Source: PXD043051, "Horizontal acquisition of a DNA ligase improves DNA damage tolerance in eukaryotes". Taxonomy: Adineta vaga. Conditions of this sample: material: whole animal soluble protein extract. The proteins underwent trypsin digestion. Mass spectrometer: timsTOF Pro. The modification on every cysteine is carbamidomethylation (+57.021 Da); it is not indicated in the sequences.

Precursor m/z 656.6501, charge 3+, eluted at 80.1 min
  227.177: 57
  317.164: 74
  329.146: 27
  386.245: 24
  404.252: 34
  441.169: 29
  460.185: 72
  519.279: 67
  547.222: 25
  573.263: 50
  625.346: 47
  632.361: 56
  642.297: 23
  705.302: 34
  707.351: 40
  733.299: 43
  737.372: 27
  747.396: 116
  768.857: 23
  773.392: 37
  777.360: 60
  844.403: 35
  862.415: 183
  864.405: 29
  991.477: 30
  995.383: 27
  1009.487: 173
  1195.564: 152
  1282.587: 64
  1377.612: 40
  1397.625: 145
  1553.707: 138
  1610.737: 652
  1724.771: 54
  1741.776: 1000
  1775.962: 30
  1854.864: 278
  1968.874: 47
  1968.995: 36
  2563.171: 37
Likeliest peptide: ILMGGVDSWFDDLDEKK
Conf.: very high
Monoisotopic mass: 1966.9346 Da
Error: -3.1 ppm
Observed mass: 1966.928 Da
Assigned peaks: [(227.177, "b2"), (329.146, "internal-GGVD"), (386.245, "y3-H2O"), (404.252, "y3"), (519.279, "y4"), (632.361, "y5"), (747.396, "y6"), (773.392, "b8"), (777.360, "y13++"), (844.403, "y7-H2O"), (862.415, "y7"), (991.477, "y8-H2O"), (1009.487, "y8"), (1195.564, "y9"), (1282.587, "y10"), (1397.625, "y11"), (1553.707, "y13"), (1610.737, "y14"), (1741.776, "y15"), (1854.864, "y16")]